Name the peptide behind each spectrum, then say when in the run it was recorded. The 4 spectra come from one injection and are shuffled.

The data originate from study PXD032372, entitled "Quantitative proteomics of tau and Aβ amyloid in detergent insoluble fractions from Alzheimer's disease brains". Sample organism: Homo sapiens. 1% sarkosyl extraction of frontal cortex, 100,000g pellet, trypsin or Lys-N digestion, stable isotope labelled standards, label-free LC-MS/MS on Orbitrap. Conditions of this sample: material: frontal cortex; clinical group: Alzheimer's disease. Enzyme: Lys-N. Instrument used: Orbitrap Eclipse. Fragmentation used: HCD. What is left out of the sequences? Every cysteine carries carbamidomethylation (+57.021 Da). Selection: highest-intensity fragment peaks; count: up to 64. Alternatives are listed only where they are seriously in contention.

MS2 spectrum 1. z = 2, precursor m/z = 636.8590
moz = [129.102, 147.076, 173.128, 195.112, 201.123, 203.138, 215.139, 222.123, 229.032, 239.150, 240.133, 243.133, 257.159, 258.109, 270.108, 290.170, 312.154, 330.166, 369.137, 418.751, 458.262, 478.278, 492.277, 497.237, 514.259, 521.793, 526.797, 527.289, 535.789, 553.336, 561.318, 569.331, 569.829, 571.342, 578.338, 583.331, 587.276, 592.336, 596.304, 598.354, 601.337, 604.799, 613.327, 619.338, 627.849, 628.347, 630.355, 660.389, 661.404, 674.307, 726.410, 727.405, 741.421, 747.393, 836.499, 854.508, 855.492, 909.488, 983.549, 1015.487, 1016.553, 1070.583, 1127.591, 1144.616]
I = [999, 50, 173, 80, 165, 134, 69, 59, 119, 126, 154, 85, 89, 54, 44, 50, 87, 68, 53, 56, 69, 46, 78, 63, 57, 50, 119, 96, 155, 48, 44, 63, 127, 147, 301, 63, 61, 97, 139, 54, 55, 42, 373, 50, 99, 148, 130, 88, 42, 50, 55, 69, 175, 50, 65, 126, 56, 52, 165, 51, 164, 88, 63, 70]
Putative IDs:
  KQEQVKIESLA	99%
Fragment annotation:
  173.128 int. SL-28
  201.123 int. SL
  203.138 y_2
  215.139 int. IE-28
  239.150 b_2-18
  240.133 b_2-17
  243.133 int. IE
  257.159 b_2
  258.109 int. QE
  290.170 y_3
  312.154 int. IES-18
  330.166 int. IES
  418.751 b_7-18^2
  458.262 int. KIES
  492.277 b_8^2
  497.237 b_4-17
  514.259 b_4
  535.789 b_9^2
  583.331 b_10-18^2
  592.336 b_10^2
  596.304 b_5-17
  613.327 b_5
  627.849 precursor-18^2
  628.347 precursor-17^2
  660.389 y_6
  741.421 b_6
  836.499 b_7-18
  854.508 b_7
  983.549 b_8
  1016.553 y_9
  1070.583 b_9
  1127.591 y_10-17
  1144.616 y_10
tR = 38.2 min

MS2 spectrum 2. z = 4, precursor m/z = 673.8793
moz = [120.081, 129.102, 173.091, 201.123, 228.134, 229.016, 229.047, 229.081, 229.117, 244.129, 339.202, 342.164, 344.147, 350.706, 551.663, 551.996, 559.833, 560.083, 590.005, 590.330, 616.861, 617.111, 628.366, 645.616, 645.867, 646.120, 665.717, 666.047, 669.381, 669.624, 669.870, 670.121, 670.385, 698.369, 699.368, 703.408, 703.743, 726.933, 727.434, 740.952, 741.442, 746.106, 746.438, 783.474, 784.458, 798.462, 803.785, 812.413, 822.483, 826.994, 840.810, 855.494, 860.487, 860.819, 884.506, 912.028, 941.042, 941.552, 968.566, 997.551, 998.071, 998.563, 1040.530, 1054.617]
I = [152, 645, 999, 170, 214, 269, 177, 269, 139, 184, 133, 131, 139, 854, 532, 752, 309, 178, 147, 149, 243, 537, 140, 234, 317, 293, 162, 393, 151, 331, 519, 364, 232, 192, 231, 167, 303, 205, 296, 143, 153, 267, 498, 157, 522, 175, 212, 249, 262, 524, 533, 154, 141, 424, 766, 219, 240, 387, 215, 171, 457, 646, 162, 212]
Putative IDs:
  (ac)-ADLDKLNIDSIIQRLLEVRGSKPG	99%
Fragment annotation:
  173.091 y_2
  201.123 int. SI
  228.134 int. LN
  229.081 b_2
  229.117 int. DL
  244.129 int. DK
  342.164 b_3
  344.147 int. DLD
  350.706 y_7^2
  551.663 y_15^3
  551.996 y_15^3+i
  590.005 y_16^3
  616.861 y_22^4
  617.111 y_22^4+i
  645.616 y_23^4
  645.867 y_23^4+i
  646.120 y_23^4+2i
  665.717 y_18^3
  669.381 precursor-18^4
  669.624 precursor-17^4
  669.870 precursor-17^4+i
  670.121 precursor-17^4+2i
  670.385 y_12^2
  698.369 b_6
  703.408 y_19^3
  703.743 y_19^3+i
  726.933 y_13^2
  727.434 y_13^2+i
  746.106 y_20^3
  746.438 y_20^3+i
  783.474 y_14^2
  784.458 y_21^3
  812.413 b_7
  826.994 y_15^2
  840.810 b_22^3
  860.487 y_23^3
  860.819 y_23^3+i
  884.506 y_16^2
  941.042 y_17^2
  941.552 y_17^2+i
  998.071 y_18^2
  1040.530 b_9
  1054.617 y_19^2
tR = 106.6 min

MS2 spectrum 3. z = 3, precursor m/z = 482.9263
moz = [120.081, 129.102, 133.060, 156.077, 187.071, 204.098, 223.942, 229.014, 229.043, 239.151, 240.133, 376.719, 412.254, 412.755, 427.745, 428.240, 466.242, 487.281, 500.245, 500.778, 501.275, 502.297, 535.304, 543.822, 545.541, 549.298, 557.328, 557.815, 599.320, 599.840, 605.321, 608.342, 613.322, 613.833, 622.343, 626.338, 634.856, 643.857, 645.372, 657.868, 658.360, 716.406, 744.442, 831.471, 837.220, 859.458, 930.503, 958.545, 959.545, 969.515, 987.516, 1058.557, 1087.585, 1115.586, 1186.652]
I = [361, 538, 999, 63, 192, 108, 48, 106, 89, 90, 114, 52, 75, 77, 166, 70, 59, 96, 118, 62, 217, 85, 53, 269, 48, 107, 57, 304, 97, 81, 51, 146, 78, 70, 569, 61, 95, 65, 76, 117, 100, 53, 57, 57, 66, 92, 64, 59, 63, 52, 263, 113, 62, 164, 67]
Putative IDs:
  KQQDVVRFLEAN	99%
Fragment annotation:
  120.081 b_2-18^2
  133.060 y_1
  187.071 y_2-17
  204.098 y_2
  239.151 b_2-18
  240.133 b_2-17
  427.745 b_7^2
  500.245 b_4
  501.275 b_8^2
  557.815 b_9^2
  599.320 b_5
  613.833 b_10-17^2
  622.343 b_10^2
  657.868 b_11^2
  930.503 y_8-17
tR = 58.1 min

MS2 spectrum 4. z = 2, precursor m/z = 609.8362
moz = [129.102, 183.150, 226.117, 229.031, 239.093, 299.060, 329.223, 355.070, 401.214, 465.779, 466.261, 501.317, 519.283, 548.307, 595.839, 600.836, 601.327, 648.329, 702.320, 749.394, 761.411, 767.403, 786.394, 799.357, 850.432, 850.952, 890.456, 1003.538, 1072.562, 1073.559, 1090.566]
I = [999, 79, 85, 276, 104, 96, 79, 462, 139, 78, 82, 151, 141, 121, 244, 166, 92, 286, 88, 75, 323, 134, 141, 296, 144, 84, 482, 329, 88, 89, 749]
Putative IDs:
  KSIELESVRGT	99%
Fragment annotation:
  519.283 y_5
  600.836 precursor-18^2
  601.327 precursor-17^2
  648.329 y_6
  761.411 y_7
  890.456 y_8
  1003.538 y_9
  1072.562 y_10-18
  1073.559 y_10-17
  1090.566 y_10
tR = 34.7 min